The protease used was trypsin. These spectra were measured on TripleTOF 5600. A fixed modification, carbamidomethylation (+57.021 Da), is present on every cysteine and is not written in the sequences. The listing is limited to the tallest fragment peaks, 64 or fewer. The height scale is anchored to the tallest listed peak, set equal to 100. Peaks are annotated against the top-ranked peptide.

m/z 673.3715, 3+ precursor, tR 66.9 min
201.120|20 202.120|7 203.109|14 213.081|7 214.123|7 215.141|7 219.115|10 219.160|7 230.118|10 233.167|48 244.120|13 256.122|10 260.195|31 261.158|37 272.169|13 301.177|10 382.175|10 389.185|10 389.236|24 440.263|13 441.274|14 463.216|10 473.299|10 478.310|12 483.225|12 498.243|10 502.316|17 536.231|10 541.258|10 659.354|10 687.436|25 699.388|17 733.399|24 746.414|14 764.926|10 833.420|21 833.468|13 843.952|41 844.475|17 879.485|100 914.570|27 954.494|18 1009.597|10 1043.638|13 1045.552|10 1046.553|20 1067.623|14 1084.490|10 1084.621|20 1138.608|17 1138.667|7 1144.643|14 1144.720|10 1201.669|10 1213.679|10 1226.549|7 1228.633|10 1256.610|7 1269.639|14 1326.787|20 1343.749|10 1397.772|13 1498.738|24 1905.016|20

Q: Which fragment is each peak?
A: 260.195 is y2 +LK, 389.236 is y3 +E, 502.316 is y4 +L, 478.310 is y8++, 1084.621 is y9 +E, 1213.679 is y10 +E, 1326.787 is y11 +I, 764.926 is y13++ +MA, 843.952 is y15++ +GT, 879.485 is y16++ +A, 1905.016 is y17 +F, 261.158 is b2 +LF, 1067.623 is y9-NH3, 233.167 is a2

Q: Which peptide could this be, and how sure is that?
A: LFAGTMAIEERPTVLELK
Assignment confidence: very high
Other candidates: none

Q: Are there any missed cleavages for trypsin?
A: None were missed.